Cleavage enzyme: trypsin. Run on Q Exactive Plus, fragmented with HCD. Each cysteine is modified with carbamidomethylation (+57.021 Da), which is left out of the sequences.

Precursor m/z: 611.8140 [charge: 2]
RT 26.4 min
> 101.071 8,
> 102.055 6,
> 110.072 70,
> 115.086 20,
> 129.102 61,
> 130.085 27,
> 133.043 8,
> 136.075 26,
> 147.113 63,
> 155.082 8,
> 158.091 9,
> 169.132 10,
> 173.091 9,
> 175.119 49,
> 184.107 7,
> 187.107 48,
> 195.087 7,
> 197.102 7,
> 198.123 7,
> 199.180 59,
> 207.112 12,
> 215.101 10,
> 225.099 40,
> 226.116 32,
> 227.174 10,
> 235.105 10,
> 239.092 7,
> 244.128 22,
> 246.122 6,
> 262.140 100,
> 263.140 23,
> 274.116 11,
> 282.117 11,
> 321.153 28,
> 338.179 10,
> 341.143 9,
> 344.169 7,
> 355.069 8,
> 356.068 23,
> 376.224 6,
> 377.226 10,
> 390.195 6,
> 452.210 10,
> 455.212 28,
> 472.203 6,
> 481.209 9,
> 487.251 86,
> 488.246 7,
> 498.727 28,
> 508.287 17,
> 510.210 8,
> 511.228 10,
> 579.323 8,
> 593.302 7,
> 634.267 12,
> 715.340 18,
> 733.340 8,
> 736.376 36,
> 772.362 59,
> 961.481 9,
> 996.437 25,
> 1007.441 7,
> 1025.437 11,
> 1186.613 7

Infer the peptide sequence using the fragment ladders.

The precursor's neutral mass is 1221.613 Da, given m/z 611.8140 and charge 2+.

With water plus a proton (19.018) as the starting point, the y ladder from the C-terminus reads:
y1 147.113: +128.095 = K
y2 262.140: +115.027 = a mass that would fit D
y3 390.195: +128.055 = Q
y4 487.251: +97.056 = P
y6 715.340: +228.089 = a gap consistent with M + P, or N + N
y7 772.362: +57.022 = G
y9 996.437: +224.075 = a gap consistent with H + S
Taking the last y ion from MH+ leaves 226.18 = a mass that would fit L/I + L/I

For the b series, read from the N-terminus and start from a proton (1.007):
b2 227.174: +226.167 = a mass that would fit L/I + L/I
b ion 508.287: +281.113 = residues not identified by this step
b ion 736.376: +228.089 = a gap consistent with M + P, or N + N
b ion 961.481: +225.105 = a gap consistent with P + Q
What is left from the last b ion to MH+ less water: 243.13 = a gap consistent with D + K, or R + S

The steps fix [226.167][224.075]G[228.089]PQ[115.027]K, where a mass stands for residues that they leave open.

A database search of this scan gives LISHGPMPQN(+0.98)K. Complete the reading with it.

- LI: calculated 226.168, observed 226.167
- SH: calculated 224.091, observed 224.075
- PM: calculated 228.093, observed 228.089
- N(+0.98): calculated 115.027, observed 115.027
The peptide's calculated mass is 1221.618 Da.

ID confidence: 0.99
What each peak is: 101.071 imm. Q, 110.072 imm. H, 129.102 y1-H2O, 130.085 y1-NH3, 147.113 y1, 155.082 internal GP, 195.087 internal HG, 197.102 internal SH-CO, 198.123 internal PQ-CO, 199.180 a2, 225.099 internal SH, 226.116 internal PQ, 227.174 b2, 244.128 y2-H2O, 262.140 y2, 282.117 internal SHG, 338.179 internal ISH, 341.143 internal PQN(+0.98), 390.195 y3, 455.212 y8++, 487.251 y4, 498.727 y9++, 508.287 b5, 715.340 y6, 736.376 b7, 772.362 y7, 961.481 b9, 996.437 y9